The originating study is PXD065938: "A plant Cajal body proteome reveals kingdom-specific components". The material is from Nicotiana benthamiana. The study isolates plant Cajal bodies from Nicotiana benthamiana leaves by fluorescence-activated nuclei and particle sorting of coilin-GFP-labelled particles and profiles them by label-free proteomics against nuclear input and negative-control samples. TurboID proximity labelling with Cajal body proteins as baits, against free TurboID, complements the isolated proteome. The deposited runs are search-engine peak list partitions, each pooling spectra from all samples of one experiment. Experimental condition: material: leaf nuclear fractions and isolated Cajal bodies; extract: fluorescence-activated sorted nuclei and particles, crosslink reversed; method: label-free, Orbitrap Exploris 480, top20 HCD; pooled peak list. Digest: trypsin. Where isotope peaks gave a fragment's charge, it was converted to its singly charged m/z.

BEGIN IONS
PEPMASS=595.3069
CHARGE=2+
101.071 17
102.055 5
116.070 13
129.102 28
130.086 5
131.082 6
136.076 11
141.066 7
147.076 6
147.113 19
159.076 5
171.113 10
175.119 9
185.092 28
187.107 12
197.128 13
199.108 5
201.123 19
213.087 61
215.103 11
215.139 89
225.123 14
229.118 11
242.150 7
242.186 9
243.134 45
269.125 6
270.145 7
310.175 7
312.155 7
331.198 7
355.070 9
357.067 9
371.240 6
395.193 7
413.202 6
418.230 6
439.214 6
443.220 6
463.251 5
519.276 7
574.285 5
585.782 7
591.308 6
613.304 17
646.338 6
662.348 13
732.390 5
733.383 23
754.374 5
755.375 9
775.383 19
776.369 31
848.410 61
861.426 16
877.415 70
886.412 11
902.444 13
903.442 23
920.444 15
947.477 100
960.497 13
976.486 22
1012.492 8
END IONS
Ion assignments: 147.113 [y1 +K]; 463.251 [y4 +QTS]; 591.308 [y5 +Q]; 662.348 [y6 +A]; 733.383 [y7 +A]; 848.410 [y8 +D]; 947.477 [y9 +V]; 243.134 [b2 +[Acetyl]-TV]; 129.102 [y1-H2O]; 130.086 [y1-NH3]; 574.285 [y5-NH3]; 225.123 [b2-H2O]; 439.214 [b4-H2O]; 116.070 [a1]; 215.139 [a2]; 101.071 [imm Q]
Rank 1: [Acetyl]-TVVDAAQQTSK
Match confidence: 0.55
Lower-ranked matches: something unlisted (prob. 0.45)
Observed mass: 1188.599 Da